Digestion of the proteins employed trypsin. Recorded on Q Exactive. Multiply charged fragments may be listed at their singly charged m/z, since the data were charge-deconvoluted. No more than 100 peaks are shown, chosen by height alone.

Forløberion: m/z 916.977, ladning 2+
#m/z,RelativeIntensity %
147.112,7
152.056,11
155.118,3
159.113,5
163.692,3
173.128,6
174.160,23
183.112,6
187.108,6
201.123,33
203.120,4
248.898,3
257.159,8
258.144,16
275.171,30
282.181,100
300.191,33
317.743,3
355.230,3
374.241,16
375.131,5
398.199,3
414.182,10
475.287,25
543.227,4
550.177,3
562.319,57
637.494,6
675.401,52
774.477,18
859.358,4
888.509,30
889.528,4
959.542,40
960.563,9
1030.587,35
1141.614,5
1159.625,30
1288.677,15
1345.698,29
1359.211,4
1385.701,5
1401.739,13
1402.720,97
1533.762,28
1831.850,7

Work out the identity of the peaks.
- y1, 147.112
- y2, 275.171
- y3, 374.241
- y4, 475.287
- y5, 562.319
- y6, 675.401
- y7, 774.477
- y8, 888.509
- y9, 959.542
- y10, 1030.587
- y11, 1159.625
- y12, 1288.677
- y13, 1345.698
- y14, 1402.720
- y15, 1533.762
- b2, 201.123
- b3, 300.191
- y2-H2O, 257.159
- y2-NH3, 258.144
- y11-H2O, 1141.614
- y14-NH3, 1385.701
- b2-H2O, 183.112
- b3-H2O, 282.181
- a2, 173.128
- internal SV-CO, 159.113
- internal SV, 187.108
- internal MGGE, 375.131

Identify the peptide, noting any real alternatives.
ISVMGGEQ[Deamidated]AANVLSTVQK
Confidence: very high

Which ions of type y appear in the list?
y1, y2, y3, y4, y5, y6, y7, y8, y9, y10, y11, y12, y13, y14 and y15.